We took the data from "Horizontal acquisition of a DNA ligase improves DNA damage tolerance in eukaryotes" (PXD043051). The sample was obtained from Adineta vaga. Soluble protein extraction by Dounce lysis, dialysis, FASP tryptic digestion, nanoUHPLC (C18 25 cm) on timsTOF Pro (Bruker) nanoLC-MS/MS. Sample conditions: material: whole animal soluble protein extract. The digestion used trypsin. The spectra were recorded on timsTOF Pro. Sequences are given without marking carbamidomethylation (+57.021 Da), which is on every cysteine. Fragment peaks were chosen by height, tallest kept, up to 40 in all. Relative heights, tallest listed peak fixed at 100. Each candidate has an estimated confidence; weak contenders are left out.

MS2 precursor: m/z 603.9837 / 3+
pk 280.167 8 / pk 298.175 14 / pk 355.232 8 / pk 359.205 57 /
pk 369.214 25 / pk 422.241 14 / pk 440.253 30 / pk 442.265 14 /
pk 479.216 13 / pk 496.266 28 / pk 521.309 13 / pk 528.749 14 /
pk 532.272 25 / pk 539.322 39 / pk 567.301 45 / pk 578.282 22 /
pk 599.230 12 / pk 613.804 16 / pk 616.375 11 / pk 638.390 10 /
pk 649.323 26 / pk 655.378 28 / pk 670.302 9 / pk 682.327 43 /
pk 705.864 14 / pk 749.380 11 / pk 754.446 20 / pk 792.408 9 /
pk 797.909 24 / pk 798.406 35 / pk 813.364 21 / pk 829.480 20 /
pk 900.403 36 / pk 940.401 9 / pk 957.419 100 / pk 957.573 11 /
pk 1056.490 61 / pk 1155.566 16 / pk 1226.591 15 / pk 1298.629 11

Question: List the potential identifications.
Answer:
1. SKPSIAAVVGSMDAHPSR: 0.99

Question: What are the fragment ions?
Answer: 359.205 (y3 +PSR), 496.266 (y4 +H), 567.301 (y5 +A), 682.327 (y6 +D), 813.364 (y7 +M), 900.403 (y8 +S), 957.419 (y9 +G), 479.216 (y9^2), 1056.490 (y10 +V), 528.749 (y10^2), 1155.566 (y11 +V), 578.282 (y11^2), 1226.591 (y12 +A), 613.804 (y12^2), 649.323 (y13^2 +A), 705.864 (y14^2 +I), 749.380 (y15^2 +S), 797.909 (y16^2 +P), 532.272 (y16^3), 655.378 (b7), 754.446 (b8 +V), 940.401 (y9-NH3), 369.214 (b8-NH3^2), 280.167 (internal PSI-H2O), 298.175 (internal PSI), 440.253 (internal PSIAA), 539.322 (internal PSIAAV), 798.406 (y16^2 isotope)